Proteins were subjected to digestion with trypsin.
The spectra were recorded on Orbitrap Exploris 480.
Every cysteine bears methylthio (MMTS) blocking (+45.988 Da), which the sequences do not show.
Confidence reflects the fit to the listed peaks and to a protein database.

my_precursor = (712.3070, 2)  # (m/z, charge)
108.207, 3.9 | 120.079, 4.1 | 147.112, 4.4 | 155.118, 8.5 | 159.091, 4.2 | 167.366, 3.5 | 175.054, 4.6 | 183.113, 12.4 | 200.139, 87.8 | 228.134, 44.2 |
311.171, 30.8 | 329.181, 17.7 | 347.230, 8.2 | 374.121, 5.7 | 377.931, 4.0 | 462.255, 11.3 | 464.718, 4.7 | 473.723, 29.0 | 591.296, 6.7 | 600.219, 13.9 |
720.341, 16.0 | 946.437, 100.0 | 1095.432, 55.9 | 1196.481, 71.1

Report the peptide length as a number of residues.
Number of residues: 12.

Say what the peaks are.
- y1, 147.112
- a2, 200.139
- b2, 228.134
- b3-H2O, 311.171
- b3, 329.181
- y3, 347.230
- internal EED, 374.121
- y4, 462.255
- y8-H2O++, 464.718
- y8++, 473.723
- y5, 591.296
- internal PEEED, 600.219
- y6, 720.341
- y8, 946.437
- y9, 1095.432
- y10, 1196.481

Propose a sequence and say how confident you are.
NLTCPEEEDTVK
Match confidence: secure

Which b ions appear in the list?
b2 and b3.

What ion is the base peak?
The peak at m/z 946.437 comes from y8, that is, the last 8 residues (PEEEDTVK), charge 1+.